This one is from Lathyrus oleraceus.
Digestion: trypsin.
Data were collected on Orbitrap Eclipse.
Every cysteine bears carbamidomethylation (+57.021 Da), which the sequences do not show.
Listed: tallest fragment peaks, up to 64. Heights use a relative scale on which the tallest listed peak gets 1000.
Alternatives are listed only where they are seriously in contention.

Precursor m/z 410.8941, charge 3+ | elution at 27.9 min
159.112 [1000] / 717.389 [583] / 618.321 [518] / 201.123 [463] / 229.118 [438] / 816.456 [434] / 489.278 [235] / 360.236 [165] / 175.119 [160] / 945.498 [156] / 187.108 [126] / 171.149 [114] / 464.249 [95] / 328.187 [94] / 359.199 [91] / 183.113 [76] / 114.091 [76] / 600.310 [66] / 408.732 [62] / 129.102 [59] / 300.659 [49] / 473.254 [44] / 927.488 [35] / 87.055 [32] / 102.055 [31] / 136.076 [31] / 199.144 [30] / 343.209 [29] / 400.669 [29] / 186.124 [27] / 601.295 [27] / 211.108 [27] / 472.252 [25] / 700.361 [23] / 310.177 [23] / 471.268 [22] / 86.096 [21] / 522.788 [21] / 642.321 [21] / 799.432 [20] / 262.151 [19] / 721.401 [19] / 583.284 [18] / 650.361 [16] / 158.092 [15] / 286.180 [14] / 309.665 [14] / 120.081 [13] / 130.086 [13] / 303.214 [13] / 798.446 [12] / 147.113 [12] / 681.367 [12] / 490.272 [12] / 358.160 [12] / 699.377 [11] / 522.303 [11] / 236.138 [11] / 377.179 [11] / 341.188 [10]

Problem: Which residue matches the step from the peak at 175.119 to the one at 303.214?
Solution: gap=128.095; residue=lysine (K); residue mass=128.095

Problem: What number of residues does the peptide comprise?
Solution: Peptide length = 11 residues.

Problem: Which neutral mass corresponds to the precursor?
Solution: It is 1229.660 Da, since (m/z − 1.00728) × 3 gives that value.

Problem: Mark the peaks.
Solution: Imm-E = 102.055, y(1)-NH3 = 158.092, a(2) = 159.112, int. VV-CO = 171.149, y(1) = 175.119, int. GK = 186.124, b(2) = 187.108, int. VV = 199.144, int. VE-CO = 201.123, int. VE-H2O = 211.108, int. VE = 229.118, y(4)-H2O++ = 236.138, y(5)-H2O++ = 300.659, y(2) = 303.214, y(5)++ = 309.665, int. VVE-H2O = 310.177, int. VVE = 328.187, y(3)-NH3 = 343.209, int. VEE = 358.160, y(6)++ = 359.199, y(3) = 360.236, y(7)++ = 408.732, y(8)-H2O++ = 464.249, y(4)-H2O = 471.268, y(4)-NH3 = 472.252, y(8)++ = 473.254, y(4) = 489.278, y(9)++ = 522.788, y(5)-H2O = 600.310, y(5)-NH3 = 601.295, y(5) = 618.321, y(6)-H2O = 699.377, y(6)-NH3 = 700.361, y(6) = 717.389, y(7)-H2O = 798.446, y(7)-NH3 = 799.432, y(7) = 816.456, y(8)-H2O = 927.488, y(8) = 945.498

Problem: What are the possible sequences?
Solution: SVVEVVEEGKR
P(correct): 99%

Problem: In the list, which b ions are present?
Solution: b2.

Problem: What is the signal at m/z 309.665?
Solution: The identity of the m/z 309.665 peak is y(5)++: the last 5 residues (EEGKR), charge 2+.

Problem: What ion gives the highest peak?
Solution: m/z 159.112 is labelled a(2), which refers to the first 2 residues (SV), charge 1+, minus CO.

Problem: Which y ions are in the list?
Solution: y1, y2, y3, y4, y5, y6, y7, y8 and y9.